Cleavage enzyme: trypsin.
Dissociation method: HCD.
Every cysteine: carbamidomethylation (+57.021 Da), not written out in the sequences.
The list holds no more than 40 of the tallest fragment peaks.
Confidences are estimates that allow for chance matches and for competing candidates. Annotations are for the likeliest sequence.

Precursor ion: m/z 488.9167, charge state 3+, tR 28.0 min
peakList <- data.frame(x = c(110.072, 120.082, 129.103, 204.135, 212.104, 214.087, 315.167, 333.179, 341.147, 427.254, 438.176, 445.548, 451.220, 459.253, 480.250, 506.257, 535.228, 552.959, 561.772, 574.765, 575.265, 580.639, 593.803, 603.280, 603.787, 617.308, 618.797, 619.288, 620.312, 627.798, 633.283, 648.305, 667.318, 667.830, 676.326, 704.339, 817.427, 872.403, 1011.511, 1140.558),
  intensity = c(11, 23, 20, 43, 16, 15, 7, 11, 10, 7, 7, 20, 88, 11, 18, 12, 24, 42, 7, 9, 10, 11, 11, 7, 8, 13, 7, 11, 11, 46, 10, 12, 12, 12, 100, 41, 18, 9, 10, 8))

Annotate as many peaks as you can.
204.135 [y2] | 333.179 [y3] | 480.250 [y4] | 617.308 [y5] | 704.339 [y6] | 817.427 [y7] | 1011.511 [y9] | 506.257 [y9 2+] | 1140.558 [y10] | 627.798 [y11 2+] | 676.326 [y12 2+] | 451.220 [y12 3+] | 648.305 [b6] | 129.103 [y1-H2O] | 315.167 [y3-H2O] | 561.772 [y10-H2O 2+] | 618.797 [y11-H2O 2+] | 619.288 [y11-NH3 2+] | 667.318 [y12-H2O 2+] | 212.104 [internal PN] | 341.147 [internal PNE] | 438.176 [internal NEGH] | 535.228 [internal PNEGH] | 110.072 [H immonium] | 120.082 [F immonium]

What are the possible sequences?
  IPNEGHISHFQ[Deamidated]GK	0.99